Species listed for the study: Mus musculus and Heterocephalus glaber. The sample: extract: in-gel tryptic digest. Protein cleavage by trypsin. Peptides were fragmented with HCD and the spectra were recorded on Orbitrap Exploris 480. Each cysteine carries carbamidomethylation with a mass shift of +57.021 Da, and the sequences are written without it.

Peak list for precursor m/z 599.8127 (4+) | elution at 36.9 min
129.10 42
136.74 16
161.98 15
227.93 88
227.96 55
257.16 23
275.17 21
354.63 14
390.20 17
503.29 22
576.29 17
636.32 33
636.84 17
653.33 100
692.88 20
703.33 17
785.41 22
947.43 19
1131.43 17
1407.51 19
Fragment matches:
- 275.17: y2 +QK
- 390.20: y3 +D
- 503.29: y4 +I
- 785.41: y7 +GPQ
- 692.88: y12(2+)
- 653.33: b6
- 129.10: y1-H2O
- 257.16: y2-H2O
- 636.32: b6-NH3
Candidates, best first:
#1 QRPVGDPFDIKTEQGPQIDQK - 0.90
Modified residues: none
Formula: C104H166N30O35
Calculated mass: 2395.2132 Da
Precursor mass error: +3.5 ppm
Matched intensity: 51%
Observed mass: 2395.222 Da
Residues the ladder does not order: Q1-D6, P7-D9, I10-Q14, G15-Q17, Q20-K21